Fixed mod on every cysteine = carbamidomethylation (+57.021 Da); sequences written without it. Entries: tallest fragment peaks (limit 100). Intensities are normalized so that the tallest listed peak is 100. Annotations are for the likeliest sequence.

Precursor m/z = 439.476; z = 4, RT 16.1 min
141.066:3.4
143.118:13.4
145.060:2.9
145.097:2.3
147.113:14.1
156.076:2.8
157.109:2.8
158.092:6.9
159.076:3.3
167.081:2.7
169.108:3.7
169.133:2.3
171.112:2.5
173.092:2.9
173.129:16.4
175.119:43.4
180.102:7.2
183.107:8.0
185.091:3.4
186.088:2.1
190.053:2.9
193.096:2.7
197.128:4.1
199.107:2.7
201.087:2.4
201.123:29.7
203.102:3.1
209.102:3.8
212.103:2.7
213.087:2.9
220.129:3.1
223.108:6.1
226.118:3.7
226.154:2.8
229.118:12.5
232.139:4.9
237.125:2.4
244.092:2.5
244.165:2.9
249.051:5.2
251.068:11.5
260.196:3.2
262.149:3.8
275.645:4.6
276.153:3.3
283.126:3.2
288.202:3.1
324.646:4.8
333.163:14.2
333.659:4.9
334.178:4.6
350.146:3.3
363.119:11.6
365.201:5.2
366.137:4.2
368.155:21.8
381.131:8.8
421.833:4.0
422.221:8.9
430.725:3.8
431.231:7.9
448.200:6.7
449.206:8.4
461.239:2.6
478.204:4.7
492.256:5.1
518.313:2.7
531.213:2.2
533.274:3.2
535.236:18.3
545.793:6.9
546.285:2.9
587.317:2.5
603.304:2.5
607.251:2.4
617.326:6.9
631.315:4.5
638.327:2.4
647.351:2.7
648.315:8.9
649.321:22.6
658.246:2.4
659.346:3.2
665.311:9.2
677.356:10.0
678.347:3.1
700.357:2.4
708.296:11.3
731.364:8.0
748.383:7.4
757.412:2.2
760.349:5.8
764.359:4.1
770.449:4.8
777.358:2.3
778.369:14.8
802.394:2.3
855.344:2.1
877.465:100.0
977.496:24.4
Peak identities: y1 175.119, y6 748.383, y9 977.496, y10^2 545.793, y11^2 603.304, b3 365.201, b3^2 183.107, b4 422.221, b5^2 275.645, b6 665.311, b6^2 333.163, y1-18 157.109, y1-17 158.092, y4-17 587.317, y6-17 731.364, y7-17 802.394, b4-17^2 203.102, b6-17^2 324.646
Best candidate: RAHGQDLGTAGSCLRR (90%)
Mods: only the fixed ones; Calculated monoisotopic mass: 1753.8754 Da; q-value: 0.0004; From protein: Collagen alpha-5(IV) chain (COL4A5, P29400); Position in protein: 1497-1512; Taxon: Homo sapiens

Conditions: Sampled organism(s): Homo sapiens. Conditions of this sample: material: laser-microdissected glomeruli (FFPE kidney biopsy); clinical group: C3 glomerulonephritis. The protease used was trypsin.